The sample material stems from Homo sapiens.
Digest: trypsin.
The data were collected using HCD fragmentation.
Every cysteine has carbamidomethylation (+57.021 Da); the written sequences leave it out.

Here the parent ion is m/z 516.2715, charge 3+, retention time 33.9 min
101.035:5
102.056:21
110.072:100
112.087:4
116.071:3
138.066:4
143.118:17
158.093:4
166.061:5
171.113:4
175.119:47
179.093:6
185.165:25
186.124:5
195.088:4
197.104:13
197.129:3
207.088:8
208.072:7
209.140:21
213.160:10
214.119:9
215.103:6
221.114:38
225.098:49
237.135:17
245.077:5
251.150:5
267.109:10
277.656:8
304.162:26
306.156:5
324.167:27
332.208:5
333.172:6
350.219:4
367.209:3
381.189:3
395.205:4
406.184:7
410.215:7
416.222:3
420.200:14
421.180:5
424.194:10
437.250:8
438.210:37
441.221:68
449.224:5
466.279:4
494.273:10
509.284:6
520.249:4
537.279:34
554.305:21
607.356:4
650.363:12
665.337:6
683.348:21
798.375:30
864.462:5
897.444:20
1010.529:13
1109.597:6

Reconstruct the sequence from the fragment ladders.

The precursor has m/z 516.2715 and charge 3+, which gives a neutral mass of 1545.793 Da.

y-ion series, C-terminus onward, starting at 19.018 (water plus a proton):
y1 175.119: +156.101 = R
y2 304.162: +129.043 = E
y3 441.221: +137.059 = H
y4 554.305: +113.084 = L/I
y5 683.348: +129.043 = E
y6 798.375: +115.027 = D
y7 897.444: +99.069 = V
y8 1010.529: +113.085 = L/I
y9 1109.597: +99.068 = V
From the last y ion up to MH+: 437.20 = an open gap

Start at 1.007 (a proton) and follow the b series from the N-terminus:
b1 101.035: +100.028 = G with the terminal +43.01
b2 214.119: +113.084 = L/I
b4 438.210: +224.091 = a gap consistent with H + S
b5 537.279: +99.069 = V
b6 650.363: +113.084 = L/I
b8 864.462: +214.099 = a gap consistent with D + V

The steps fix [+43.0058]-GL(224.091 Da)VLVDELHER, where a mass stands for residues that they leave open. L = Leu or Ile.

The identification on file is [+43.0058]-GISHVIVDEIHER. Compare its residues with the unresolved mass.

SH weighs 224.091, for the gap of 224.091.
The whole peptide comes to 1545.790 Da, against 1545.793 measured.

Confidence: 99%
Peak annotations: 175.119 y1; 304.162 y2; 441.221 y3; 221.114 y3^2+; 554.305 y4; 277.656 y4^2+; 683.348 y5; 798.375 y6; 897.444 y7; 449.224 y7^2+; 1010.529 y8; 1109.597 y9; 416.222 y10^3+; 101.035 b1; 214.119 b2; 438.210 b4; 537.279 b5; 650.363 b6; 864.462 b8; 158.093 y1-NH3; 424.194 y3-NH3; 665.337 y5-H2O; 333.172 y5-H2O^2+; 420.200 b4-H2O; 186.124 a2; 410.215 a4; 509.284 a5; 185.165 int(VI-CO); 197.104 int(SH-CO); 207.088 int(SH-H2O); 209.140 int(HV-CO); 213.160 int(VI); 215.103 int(VD); 225.098 int(SH); 237.135 int(HV); 245.077 int(DE); 251.150 int(IH); 267.109 int(HE); 306.156 int(SHV-H2O); 324.167 int(SHV); 350.219 int(HVI); 437.250 int(ISHV); 102.056 immonium E; 110.072 immonium H; 112.087 immonium R-NH3